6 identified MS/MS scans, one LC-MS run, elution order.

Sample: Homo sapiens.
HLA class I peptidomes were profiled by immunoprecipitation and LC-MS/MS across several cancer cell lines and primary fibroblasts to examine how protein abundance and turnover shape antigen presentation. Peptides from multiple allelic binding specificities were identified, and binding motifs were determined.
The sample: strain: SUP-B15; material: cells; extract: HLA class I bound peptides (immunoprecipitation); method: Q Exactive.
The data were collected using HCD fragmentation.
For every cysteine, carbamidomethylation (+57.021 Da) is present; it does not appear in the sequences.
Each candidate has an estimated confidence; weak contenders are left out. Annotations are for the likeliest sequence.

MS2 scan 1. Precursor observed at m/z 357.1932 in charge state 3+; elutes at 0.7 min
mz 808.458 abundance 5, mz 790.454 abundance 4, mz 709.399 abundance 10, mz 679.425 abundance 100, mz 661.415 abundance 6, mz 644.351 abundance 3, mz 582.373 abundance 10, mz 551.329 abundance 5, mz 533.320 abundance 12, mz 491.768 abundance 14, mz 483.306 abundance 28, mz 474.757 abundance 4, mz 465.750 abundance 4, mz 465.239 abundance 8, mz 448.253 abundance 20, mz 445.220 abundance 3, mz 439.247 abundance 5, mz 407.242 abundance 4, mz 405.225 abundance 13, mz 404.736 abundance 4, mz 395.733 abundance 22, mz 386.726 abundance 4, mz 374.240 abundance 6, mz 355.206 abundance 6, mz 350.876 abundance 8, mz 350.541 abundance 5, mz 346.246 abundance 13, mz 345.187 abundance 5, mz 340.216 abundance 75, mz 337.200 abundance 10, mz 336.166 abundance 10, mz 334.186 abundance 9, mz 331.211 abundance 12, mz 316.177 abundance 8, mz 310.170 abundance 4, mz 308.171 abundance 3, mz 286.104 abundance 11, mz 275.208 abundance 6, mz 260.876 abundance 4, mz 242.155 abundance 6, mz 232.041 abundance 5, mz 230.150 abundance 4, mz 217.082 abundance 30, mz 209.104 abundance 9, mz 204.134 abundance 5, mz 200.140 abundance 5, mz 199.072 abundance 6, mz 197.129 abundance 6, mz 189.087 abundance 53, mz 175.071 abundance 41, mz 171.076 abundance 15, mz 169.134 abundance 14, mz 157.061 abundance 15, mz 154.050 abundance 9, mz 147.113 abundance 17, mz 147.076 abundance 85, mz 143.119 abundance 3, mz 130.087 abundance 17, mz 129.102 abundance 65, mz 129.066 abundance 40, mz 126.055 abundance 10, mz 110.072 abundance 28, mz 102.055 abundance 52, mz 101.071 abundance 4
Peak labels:
ion	m/z
y1	147.113
y2	275.208
y3	346.246
y4	483.306
y4++	242.155
y5	582.373
y6	679.425
y6++	340.216
y7++	404.736
y8++	448.253
y9++	491.768
b2	175.071
y1-H2O	129.102
y1-NH3	130.087
y7-H2O	790.454
y7-H2O++	395.733
y8-H2O++	439.247
b2-H2O	157.061
a2	147.076
internal PV-CO	169.134
internal SE-CO	189.087
internal PV	197.129
internal SE-H2O	199.072
internal AK	200.140
internal HA	209.104
internal SE	217.082
internal VHA	308.171
internal PVH	334.186
internal HAK	337.200
internal PVHA	405.225
internal PVHAK	533.320
E immonium	102.055
H immonium	110.072
Peptide candidates:
* SSSEPVHAKK (0.99)
PTMs: none | Matched intensity: 78% | Bond coverage: 9 of 9 | Taxon: Homo sapiens | Residues whose order the peaks leave open: none

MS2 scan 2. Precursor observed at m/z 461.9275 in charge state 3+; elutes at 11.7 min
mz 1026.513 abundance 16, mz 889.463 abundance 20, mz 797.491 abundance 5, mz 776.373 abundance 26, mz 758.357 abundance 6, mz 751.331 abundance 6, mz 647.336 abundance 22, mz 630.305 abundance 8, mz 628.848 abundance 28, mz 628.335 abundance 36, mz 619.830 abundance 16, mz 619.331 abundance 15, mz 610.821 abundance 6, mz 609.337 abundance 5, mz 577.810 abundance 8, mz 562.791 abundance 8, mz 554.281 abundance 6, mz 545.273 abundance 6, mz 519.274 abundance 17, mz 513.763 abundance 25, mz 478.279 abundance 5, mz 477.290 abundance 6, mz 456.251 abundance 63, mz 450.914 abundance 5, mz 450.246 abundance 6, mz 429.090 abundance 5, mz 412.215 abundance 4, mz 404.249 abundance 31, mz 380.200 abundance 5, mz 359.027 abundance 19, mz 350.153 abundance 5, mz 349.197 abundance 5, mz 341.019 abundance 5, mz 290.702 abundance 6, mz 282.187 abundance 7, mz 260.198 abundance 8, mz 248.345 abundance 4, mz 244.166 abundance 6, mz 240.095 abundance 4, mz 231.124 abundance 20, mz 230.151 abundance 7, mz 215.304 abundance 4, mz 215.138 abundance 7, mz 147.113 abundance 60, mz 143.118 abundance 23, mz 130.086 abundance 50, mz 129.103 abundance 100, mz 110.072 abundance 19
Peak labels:
ion	m/z
y1	147.113
y2	260.198
y4	404.249
y5	519.274
y6	647.336
y7	776.373
y8	889.463
y9	1026.513
y9++	513.763
y10++	577.810
y11++	628.335
b2	230.151
b10++	562.791
b11++	619.331
y1-H2O	129.103
y1-NH3	130.086
y6-NH3	630.305
y7-H2O	758.357
y11-NH3++	619.830
b4-H2O	477.290
b4-NH3	478.279
b10-NH3++	554.281
b11-NH3++	610.821
p-NH3+++	456.251
H immonium	110.072
Peptide candidates:
* KTKHLEQN(+0.98)GSLK (0.98)
PTMs: deamidation on N8 | Matched intensity: 76% | Bond coverage: 10 of 11 | Taxon: Homo sapiens | Residues whose order the peaks leave open: G9-S10

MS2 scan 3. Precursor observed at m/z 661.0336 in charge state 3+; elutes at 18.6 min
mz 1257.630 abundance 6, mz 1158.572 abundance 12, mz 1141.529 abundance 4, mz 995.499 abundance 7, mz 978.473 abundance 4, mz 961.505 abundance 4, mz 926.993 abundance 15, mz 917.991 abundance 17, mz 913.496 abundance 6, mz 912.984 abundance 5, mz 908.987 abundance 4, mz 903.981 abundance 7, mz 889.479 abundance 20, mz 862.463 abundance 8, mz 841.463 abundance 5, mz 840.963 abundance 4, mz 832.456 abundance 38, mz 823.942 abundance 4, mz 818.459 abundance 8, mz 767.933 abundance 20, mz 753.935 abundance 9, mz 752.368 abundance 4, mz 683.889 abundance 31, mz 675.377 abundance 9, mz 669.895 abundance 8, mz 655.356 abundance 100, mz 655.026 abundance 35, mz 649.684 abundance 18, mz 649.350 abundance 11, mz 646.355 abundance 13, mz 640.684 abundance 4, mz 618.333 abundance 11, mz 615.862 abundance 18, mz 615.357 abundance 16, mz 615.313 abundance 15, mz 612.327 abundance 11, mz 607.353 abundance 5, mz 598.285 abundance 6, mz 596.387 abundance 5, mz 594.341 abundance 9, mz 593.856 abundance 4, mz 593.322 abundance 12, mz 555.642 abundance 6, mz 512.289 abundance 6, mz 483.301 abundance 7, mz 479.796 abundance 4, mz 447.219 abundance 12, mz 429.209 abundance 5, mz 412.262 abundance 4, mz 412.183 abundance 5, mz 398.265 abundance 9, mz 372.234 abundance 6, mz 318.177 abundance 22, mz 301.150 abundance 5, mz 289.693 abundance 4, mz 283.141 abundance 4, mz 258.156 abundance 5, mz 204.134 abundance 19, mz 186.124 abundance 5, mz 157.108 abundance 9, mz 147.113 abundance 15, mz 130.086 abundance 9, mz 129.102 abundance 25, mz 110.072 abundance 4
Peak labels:
ion	m/z
y1	147.113
y2	204.134
y3	318.177
y4	447.219
y6	615.313
y7	752.368
y9	995.499
y10	1158.572
y11	1257.630
y15++	862.463
y16++	912.984
b2	258.156
b4	483.301
b5	596.387
b7++	412.262
b10++	615.357
b11++	683.889
b13++	767.933
b14++	832.456
b15++	889.479
b16++	917.991
y1-H2O	129.102
y1-NH3	130.086
y2-H2O	186.124
y3-NH3	301.150
y4-H2O	429.209
y6-NH3	598.285
y9-NH3	978.473
y10-NH3	1141.529
y16-H2O++	903.981
b5-H2O++	289.693
b11-NH3++	675.377
b14-NH3++	823.942
b16-H2O++	908.987
p-H2O+++	655.026
p-NH3+++	655.356
internal PAEN	412.183
H immonium	110.072
b10++ 13C	615.862
Peptide candidates:
* RTPKIQVYSRHPAENGK (0.99)
PTMs: none | Matched intensity: 73% | Bond coverage: 13 of 16 | Taxon: Homo sapiens | Residues whose order the peaks leave open: P3-K4, S9-R10, P12-A13

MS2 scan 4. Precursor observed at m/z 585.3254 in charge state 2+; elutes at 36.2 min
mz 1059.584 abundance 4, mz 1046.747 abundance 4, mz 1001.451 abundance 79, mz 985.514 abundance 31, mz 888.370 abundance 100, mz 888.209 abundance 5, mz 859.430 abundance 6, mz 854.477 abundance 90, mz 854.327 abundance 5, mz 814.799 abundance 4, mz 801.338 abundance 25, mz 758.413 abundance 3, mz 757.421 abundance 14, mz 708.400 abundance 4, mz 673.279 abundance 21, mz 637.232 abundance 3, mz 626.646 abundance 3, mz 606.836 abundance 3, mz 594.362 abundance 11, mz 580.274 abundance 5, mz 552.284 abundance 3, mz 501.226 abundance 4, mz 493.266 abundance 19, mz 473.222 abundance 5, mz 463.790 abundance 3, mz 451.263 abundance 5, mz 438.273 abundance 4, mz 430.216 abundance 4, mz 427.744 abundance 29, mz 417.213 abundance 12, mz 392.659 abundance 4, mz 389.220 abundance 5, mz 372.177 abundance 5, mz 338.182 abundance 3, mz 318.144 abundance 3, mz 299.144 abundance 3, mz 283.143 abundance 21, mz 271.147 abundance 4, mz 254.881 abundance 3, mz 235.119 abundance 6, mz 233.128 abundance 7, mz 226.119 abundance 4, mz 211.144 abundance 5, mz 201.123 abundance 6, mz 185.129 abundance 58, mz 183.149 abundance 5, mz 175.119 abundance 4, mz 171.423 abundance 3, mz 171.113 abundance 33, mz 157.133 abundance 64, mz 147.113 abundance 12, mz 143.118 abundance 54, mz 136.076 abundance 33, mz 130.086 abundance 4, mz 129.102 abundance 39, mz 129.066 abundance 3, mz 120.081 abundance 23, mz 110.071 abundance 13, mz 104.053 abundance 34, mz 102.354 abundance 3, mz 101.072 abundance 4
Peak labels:
ion	m/z
y1	147.113
y3	438.273
y5	594.362
y6	757.421
y7	854.477
y7++	427.744
y8	985.514
y8++	493.266
b2	185.129
y1-H2O	129.102
y1-NH3	130.086
a2	157.133
internal PYG	318.144
internal PYGV	417.213
internal PYGVY	580.274
M immonium	104.053
Y immonium	136.076
Peptide candidates:
* AIMPYGVYKK (0.99)
PTMs: none | Matched intensity: 47% | Bond coverage: 6 of 9 | Taxon: Homo sapiens | Residues whose order the peaks leave open: A1-I2, G6-V7, Y8-K9

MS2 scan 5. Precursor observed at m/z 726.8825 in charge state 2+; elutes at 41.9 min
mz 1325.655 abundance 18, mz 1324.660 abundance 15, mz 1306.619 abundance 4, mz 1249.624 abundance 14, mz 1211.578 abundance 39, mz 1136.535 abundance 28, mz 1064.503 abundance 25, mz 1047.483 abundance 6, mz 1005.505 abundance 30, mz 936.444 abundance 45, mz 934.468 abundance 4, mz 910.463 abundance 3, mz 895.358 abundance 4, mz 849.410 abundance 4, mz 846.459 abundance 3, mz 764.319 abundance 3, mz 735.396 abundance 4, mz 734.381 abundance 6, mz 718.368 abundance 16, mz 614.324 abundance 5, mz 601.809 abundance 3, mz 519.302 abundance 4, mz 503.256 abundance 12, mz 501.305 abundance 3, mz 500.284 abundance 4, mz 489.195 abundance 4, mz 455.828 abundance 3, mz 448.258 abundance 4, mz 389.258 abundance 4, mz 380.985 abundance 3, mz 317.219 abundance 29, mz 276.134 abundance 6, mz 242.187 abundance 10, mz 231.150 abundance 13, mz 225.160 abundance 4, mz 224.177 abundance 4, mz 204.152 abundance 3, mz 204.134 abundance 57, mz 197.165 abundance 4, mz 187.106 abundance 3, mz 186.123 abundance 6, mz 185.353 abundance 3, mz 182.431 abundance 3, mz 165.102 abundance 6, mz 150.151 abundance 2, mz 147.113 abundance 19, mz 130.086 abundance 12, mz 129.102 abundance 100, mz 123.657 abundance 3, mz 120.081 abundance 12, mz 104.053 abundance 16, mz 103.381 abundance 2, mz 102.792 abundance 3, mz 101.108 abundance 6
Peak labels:
ion	m/z
y1	147.113
y2	204.134
y3	317.219
y4	448.258
y5	519.302
y7	734.381
y8	849.410
y9	936.444
y10	1064.503
y11	1211.578
y12	1324.660
b2	242.187
b3	389.258
b8	934.468
b9	1005.505
b9++	503.256
b10	1136.535
b11	1249.624
y1-H2O	129.102
y1-NH3	130.086
y2-H2O	186.123
y2-NH3	187.106
y10-NH3	1047.483
b2-H2O	224.177
b2-NH3	225.160
b4-NH3	500.284
a1	101.108
p-NH3++	718.368
internal FQ	276.134
M immonium	104.053
F immonium	120.081
y12 13C	1325.655
Peptide candidates:
* KLFQSDTNAMLGK (0.99)
PTMs: none | Matched intensity: 87% | Bond coverage: 11 of 12 | Taxon: Homo sapiens | Residues whose order the peaks leave open: T7-N8

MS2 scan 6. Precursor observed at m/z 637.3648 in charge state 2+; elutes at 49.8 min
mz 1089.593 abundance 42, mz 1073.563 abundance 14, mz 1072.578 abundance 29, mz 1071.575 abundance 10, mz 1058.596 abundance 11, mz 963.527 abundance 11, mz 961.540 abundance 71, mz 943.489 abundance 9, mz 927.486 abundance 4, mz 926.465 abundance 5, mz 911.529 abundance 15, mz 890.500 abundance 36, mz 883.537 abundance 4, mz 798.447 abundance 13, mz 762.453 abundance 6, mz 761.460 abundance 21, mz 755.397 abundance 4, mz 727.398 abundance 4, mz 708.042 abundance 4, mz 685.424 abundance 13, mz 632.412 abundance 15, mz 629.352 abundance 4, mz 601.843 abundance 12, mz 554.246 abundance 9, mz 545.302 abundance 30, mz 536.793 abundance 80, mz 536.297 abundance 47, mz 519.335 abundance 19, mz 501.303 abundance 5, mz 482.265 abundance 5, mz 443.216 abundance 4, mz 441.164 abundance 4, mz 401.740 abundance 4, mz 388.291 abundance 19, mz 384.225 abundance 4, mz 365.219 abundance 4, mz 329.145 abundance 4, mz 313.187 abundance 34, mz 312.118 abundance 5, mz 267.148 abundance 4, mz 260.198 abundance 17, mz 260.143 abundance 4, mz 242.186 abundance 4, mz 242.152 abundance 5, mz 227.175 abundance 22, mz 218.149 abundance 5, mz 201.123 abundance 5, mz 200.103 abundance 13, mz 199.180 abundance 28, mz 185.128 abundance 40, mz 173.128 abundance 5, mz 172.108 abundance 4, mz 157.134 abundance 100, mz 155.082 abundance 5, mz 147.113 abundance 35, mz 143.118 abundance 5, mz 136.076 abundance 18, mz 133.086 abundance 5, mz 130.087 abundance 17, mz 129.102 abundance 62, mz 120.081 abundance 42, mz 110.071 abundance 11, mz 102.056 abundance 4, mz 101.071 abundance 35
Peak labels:
ion	m/z
y1	147.113
y2	260.198
y3	388.291
y4	519.335
y5	632.412
y6	761.460
y7	890.500
y8	961.540
y9	1089.593
y9++	545.302
y10++	601.843
b2	185.128
b3	313.187
b4	384.225
b7	755.397
y1-H2O	129.102
y1-NH3	130.087
y2-H2O	242.186
y9-H2O	1071.575
y9-NH3	1072.578
y9-H2O++	536.297
y9-NH3++	536.793
a2	157.134
a7	727.398
internal QA-CO	172.108
internal QA	200.103
internal IQ	242.152
internal MK	260.143
internal QAE	329.145
internal AEEI	443.216
Q immonium	101.071
E immonium	102.056
Peptide candidates:
* AIQAEEIMKLK (0.99)
PTMs: none | Matched intensity: 73% | Bond coverage: 10 of 10 | Taxon: Homo sapiens | Residues whose order the peaks leave open: none